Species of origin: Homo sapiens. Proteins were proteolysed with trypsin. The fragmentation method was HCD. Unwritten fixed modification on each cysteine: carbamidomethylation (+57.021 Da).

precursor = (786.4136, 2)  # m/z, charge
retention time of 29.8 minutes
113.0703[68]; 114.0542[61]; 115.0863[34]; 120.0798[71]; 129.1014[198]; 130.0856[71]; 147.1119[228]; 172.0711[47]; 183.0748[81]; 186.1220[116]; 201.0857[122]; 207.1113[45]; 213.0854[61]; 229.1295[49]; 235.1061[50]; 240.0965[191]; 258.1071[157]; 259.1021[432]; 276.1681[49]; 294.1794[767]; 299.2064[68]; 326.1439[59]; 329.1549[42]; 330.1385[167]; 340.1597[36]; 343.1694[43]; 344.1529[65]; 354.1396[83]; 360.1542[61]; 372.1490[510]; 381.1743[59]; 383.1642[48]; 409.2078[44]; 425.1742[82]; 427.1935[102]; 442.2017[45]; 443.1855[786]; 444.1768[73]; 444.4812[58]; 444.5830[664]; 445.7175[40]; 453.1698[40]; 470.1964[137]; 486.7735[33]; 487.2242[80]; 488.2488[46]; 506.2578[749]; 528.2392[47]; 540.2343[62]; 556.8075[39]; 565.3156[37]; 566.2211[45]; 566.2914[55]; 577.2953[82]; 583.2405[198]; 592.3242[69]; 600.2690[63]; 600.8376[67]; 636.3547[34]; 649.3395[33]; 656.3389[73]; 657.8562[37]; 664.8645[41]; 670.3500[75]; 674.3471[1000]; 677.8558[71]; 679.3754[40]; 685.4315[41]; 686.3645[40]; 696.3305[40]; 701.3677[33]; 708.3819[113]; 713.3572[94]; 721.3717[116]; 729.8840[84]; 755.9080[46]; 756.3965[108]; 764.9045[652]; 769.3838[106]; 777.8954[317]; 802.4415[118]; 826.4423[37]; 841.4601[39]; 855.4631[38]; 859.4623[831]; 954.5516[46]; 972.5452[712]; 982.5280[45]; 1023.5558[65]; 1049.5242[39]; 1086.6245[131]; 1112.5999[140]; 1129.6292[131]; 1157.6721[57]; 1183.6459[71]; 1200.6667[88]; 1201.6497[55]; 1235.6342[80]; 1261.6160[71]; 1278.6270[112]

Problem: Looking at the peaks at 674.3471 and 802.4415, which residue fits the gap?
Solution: Peak-to-peak difference 128.0944; matches lysine (K), residue mass 128.0950.

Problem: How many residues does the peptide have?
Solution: Residues: 15.

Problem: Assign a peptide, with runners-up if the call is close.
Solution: (carb)-ASGNARIGKPAPDFK (0.98)

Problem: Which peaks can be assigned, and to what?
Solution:
120.0798	imm(F)
129.1014	y(1)-18
130.0856	y(1)-17
147.1119	y(1)
172.0711	internal-GN
186.1220	internal-GK
213.0854	internal-PD
259.1021	b(3)
276.1681	y(2)-18
294.1794	y(2)
299.2064	internal-IGK
330.1385	internal-SGNA
360.1542	internal-PDF
381.1743	internal-PAPD
409.2078	y(3)
444.1768	b(5)
486.7735	y(9)(2+)
488.2488	y(4)-18
506.2578	y(4)
528.2392	internal-PAPDF
577.2953	y(5)
656.3389	y(6)-18
674.3471	y(6)
777.8954	parent-17(2+)
802.4415	y(7)
859.4623	y(8)
972.5452	y(9)
1261.6160	b(13)-17

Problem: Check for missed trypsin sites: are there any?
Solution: 1; cleavage was missed after R6.